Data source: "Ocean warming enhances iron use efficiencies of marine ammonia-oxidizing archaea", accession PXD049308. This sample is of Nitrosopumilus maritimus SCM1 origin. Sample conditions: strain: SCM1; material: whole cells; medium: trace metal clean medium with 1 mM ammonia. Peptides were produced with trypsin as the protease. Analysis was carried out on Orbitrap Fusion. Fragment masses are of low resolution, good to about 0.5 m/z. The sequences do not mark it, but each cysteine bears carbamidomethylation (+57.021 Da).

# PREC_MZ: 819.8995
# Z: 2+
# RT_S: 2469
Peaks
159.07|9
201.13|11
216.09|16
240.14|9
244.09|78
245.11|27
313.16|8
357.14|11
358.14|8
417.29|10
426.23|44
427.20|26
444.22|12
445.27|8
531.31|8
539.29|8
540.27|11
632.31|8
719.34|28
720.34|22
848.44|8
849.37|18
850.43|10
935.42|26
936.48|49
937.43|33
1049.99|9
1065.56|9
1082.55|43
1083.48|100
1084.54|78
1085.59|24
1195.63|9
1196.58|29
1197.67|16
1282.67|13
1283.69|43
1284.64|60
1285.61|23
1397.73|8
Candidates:
1. GWISIFSESTNAGNR: near certain, 99%
Modifications: none | Molecular formula: C71H107N21O24 | Error: +2.8 ppm | Measured neutral mass: 1637.784 Da
Labelled peaks: 244.09: b2; 426.23: b4-H2O; 1082.55: y10; 719.34: y7; 935.42: y9; 216.09: a2; 1282.67: y12; 444.22: b4; 540.27: b5-NH3; 357.14: b3; 417.29: y4; 1195.63: y11; 1065.56: y10-NH3; 159.07: imm(W); 539.29: b5-H2O; 848.44: y8; 531.31: y5; 632.31: y6